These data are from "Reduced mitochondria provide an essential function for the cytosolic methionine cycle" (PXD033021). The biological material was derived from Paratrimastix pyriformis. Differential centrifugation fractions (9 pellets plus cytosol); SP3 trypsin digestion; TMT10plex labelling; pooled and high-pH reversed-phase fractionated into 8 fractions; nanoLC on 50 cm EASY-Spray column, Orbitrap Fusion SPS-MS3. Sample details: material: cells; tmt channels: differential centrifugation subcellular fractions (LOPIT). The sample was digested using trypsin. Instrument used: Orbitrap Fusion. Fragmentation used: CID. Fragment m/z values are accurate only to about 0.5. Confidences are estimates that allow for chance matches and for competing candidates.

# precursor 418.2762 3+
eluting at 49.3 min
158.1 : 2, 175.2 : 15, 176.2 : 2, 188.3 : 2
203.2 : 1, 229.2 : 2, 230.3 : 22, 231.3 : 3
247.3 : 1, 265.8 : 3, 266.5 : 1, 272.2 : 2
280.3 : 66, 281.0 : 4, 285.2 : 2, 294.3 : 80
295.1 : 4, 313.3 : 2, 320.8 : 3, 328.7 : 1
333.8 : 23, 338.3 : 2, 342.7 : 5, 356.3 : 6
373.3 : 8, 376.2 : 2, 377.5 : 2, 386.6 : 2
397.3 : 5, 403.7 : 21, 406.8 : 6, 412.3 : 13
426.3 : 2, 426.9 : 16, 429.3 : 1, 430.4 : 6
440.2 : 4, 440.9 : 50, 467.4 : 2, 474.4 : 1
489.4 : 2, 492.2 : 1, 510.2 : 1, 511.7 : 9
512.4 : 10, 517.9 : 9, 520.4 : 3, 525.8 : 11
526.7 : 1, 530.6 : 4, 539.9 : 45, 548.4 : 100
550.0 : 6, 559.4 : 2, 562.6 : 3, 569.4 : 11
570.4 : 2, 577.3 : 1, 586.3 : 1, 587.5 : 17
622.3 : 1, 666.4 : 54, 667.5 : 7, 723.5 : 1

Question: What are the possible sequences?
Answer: [+229.1629]-K[+229.1629]PPVPTR - 0.95

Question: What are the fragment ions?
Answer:
y1	175.2
y5^2	285.2
b1^2	294.3
y6^2	333.8
y3-NH3	356.3
y3	373.3
parent-H2O^3	412.3
b4^2	440.9
b6^2	539.9
y5	569.4
y5+i	570.4
b1	587.5
y6	666.4

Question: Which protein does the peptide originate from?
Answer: Flagellar associated protein (PAPYR_10843, A0ABQ8U541), residues 77 to 83.